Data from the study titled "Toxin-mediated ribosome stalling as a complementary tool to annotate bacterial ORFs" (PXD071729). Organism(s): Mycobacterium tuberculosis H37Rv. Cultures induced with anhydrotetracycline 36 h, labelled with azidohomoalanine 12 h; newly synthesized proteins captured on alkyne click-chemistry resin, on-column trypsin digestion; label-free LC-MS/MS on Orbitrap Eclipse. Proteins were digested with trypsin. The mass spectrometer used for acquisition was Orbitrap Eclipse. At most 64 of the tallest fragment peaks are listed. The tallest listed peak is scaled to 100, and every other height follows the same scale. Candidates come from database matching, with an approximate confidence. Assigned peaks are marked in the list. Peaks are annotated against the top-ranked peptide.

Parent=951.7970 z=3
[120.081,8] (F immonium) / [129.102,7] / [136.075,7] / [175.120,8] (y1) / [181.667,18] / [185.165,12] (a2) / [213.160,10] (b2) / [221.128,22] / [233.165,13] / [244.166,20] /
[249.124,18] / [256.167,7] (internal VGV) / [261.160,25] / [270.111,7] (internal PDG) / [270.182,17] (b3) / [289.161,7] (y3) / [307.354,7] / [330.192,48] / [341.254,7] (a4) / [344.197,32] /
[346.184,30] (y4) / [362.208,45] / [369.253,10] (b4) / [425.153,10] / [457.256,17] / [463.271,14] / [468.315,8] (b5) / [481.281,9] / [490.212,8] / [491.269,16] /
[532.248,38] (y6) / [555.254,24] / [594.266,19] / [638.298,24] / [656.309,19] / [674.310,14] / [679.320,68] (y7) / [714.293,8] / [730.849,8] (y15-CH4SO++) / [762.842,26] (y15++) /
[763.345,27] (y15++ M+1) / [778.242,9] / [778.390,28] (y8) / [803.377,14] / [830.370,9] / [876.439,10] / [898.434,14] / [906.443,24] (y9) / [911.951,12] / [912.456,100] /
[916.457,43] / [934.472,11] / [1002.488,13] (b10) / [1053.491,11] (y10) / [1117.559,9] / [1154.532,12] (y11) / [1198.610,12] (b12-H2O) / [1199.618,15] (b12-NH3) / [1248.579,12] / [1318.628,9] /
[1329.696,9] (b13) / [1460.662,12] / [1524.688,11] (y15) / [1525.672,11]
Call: IVGVVENM[Oxidation]SGLTLPDGTTM[Oxidation]QVFGEGGGR
How sure: 0.99
Modifications: oxidation on M8 and oxidation on M19
Chemical formula: C120H197N33O43S2
Calculated mass: 2852.3684 Da
Bonds covered: 15 of 27
From protein: Iron-sulfur cluster carrier protein (mrp, P9WJN7)
Taxon: Mycobacterium tuberculosis
Observed mass: 2852.369 Da